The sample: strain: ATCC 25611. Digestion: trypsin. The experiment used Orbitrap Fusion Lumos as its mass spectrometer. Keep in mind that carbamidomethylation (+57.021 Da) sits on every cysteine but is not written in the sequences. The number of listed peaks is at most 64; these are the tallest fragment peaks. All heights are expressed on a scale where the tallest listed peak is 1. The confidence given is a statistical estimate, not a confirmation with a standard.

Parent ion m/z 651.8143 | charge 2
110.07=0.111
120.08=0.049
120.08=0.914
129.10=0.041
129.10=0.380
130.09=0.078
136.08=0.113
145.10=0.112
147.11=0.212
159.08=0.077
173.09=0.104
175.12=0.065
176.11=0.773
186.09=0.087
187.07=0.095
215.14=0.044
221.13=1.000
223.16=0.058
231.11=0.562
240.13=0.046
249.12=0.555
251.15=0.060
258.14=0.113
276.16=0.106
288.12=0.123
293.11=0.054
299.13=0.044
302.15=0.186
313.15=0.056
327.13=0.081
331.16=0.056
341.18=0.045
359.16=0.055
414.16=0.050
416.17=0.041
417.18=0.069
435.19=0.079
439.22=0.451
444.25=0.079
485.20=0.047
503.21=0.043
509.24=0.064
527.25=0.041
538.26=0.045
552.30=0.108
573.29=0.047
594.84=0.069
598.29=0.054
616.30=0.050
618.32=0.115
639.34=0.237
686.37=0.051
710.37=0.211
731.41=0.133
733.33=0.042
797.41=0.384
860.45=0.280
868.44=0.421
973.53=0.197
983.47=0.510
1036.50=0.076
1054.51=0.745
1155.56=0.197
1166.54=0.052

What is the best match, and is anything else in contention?
* FTADASASIYEK [0.99]

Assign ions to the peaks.
120.08 [immonium F], 129.10 [y1-H2O], 130.09 [y1-NH3], 136.08 [immonium Y], 145.10 [internal TA-CO], 147.11 [y1], 159.08 [internal AS], 173.09 [internal TA], 187.07 [internal AD], 221.13 [a2], 231.11 [b2-H2O], 249.12 [b2], 258.14 [y2-H2O], 276.16 [y2], 288.12 [internal TAD], 293.11 [internal YE], 302.15 [b3-H2O], 359.16 [internal TADA], 417.18 [b4-H2O], 435.19 [b4], 439.22 [y3], 552.30 [y4], 639.34 [y5], 710.37 [y6], 797.41 [y7], 868.44 [y8], 983.47 [y9], 1036.50 [y10-H2O], 1054.51 [y10], 1155.56 [y11]